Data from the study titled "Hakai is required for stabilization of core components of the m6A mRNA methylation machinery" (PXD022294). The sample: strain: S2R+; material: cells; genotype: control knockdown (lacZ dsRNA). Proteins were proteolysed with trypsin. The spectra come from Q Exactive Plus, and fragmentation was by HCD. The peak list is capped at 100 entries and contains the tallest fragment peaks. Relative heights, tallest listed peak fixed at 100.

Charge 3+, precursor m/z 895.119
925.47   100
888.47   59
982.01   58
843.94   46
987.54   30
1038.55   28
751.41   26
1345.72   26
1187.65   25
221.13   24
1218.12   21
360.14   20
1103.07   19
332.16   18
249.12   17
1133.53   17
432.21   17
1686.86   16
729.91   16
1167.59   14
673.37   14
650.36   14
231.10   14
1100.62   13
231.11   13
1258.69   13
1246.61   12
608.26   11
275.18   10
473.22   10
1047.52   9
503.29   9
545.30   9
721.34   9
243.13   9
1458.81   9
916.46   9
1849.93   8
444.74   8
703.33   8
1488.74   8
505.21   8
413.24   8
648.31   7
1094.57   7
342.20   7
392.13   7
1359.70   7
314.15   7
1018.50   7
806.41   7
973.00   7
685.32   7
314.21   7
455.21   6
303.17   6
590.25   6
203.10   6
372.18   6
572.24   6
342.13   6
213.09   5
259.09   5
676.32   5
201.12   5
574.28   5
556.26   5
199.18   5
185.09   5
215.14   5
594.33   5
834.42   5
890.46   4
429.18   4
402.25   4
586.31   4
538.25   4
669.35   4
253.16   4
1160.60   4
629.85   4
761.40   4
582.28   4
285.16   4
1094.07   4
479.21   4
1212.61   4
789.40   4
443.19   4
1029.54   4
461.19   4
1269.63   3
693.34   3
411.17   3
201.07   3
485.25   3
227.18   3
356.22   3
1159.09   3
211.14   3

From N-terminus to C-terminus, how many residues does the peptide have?
Peptide length = 22 residues.

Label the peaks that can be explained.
[(402.25, "y3 +QVR"), (503.29, "y4 +T"), (650.36, "y5 +F"), (751.41, "y6 +T"), (888.47, "y7 +H"), (444.74, "y7++"), (987.54, "y8 +V"), (1100.62, "y9 +L"), (1187.65, "y10 +S"), (594.33, "y10++"), (1258.69, "y11 +A"), (629.85, "y11++"), (1345.72, "y12 +S"), (673.37, "y12++"), (1458.81, "y13 +L"), (729.91, "y13++"), (1686.86, "y14 +C[Nethylmaleimide]"), (843.94, "y14++"), (1849.93, "y15 +Y"), (925.47, "y15++"), (982.01, "y16++ +L"), (1038.55, "y17++ +L"), (1103.07, "y18++ +E"), (1167.59, "y19++ +E"), (1218.12, "y20++ +T"), (249.12, "b2 +FT"), (479.21, "b4 +TE"), (608.26, "b5 +E"), (721.34, "b6 +L"), (834.42, "b7 +L"), (916.46, "y15-H2O++"), (973.00, "y16-H2O++"), (1029.54, "y17-H2O++"), (1094.07, "y18-H2O++"), (1159.09, "y19-NH3++"), (231.11, "b2-H2O"), (332.16, "b3-H2O"), (590.25, "b5-H2O"), (703.33, "b6-H2O"), (1246.61, "b21-NH3++"), (221.13, "a2"), (693.34, "a6"), (185.09, "int. TT-H2O"), (199.18, "int. LL-CO"), (201.12, "int. LS"), (203.10, "int. TT"), (213.09, "int. TE-H2O"), (215.14, "int. EL-CO"), (227.18, "int. LL"), (231.10, "int. TE"), (243.13, "int. EL"), (259.09, "int. EE"), (342.13, "int. TEE-H2O"), (356.22, "int. ELL"), (360.14, "int. TEE"), (372.18, "int. EEL"), (392.13, "int. YC[Nethylmaleimide]"), (411.17, "int. C[Nethylmaleimide]LS-H2O"), (429.18, "int. C[Nethylmaleimide]LS"), (461.19, "int. TTEE"), (473.22, "int. TEEL"), (485.25, "int. VHTF"), (505.21, "int. LYC[Nethylmaleimide]"), (1094.57, "y18-H2O++ isotope")]

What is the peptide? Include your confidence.
FTTEELLYC[Nethylmaleimide]LSASLVHTFTQVR (99%)

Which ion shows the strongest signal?
m/z 925.47: y15++, the last 15 residues (YCLSASLVHTFTQVR), charge 2+.